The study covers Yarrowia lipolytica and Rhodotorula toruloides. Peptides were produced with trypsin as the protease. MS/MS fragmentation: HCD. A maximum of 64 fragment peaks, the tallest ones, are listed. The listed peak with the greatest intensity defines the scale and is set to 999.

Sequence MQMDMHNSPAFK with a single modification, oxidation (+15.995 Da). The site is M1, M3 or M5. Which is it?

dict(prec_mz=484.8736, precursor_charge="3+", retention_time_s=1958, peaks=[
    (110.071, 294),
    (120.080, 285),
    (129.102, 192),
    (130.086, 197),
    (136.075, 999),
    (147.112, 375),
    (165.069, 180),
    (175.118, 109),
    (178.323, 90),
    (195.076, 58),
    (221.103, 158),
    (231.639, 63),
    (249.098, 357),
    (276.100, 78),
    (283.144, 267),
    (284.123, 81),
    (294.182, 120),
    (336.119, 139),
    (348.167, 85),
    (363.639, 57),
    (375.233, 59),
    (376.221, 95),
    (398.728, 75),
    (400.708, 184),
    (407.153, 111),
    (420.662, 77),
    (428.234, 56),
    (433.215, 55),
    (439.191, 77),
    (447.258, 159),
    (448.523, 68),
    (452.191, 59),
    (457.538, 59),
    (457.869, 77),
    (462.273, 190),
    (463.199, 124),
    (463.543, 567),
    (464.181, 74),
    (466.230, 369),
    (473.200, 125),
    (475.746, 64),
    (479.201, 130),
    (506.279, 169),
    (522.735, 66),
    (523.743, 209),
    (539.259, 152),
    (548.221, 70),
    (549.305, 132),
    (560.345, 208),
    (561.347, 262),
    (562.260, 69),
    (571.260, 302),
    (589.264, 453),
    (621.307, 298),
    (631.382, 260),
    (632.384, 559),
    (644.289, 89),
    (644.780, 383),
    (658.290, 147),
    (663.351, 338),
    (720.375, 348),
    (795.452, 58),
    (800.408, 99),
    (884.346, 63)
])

M1 accounts for b2+ at 276.100 and y10++ at 589.264, which M3 cannot do. Putting the modification on M1 matches y8++ at 466.230, y9++ at 523.743 and y10++ at 589.264; putting it on M5 does not. M(ox)QMDMHNSPAFK, with M1 as the site.

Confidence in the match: 99%
Ion assignments: 110.07 (imm(H)), 120.08 (imm(F)), 129.10 (y1-H2O+), 130.09 (y1-NH3+), 147.11 (y1+), 231.64 (y4++), 276.10 (b2+), 294.18 (y2+), 400.71 (y7++), 462.27 (y4+), 463.54 (prec-CH4SO+++), 466.23 (y8++), 479.20 (prec-NH3+++), 523.74 (y9++), 549.31 (y5+), 589.26 (y10++), 644.29 (y11-H2O++), 644.78 (y11-NH3++), 663.35 (y6+), 800.41 (y7+)
Another precursor seems to contribute: DGYALAAGTK [z=2] - 336.12 (b3+), 376.22 (y4+), 447.26 (y5+), 560.35 (y6+), 631.38 (y7+)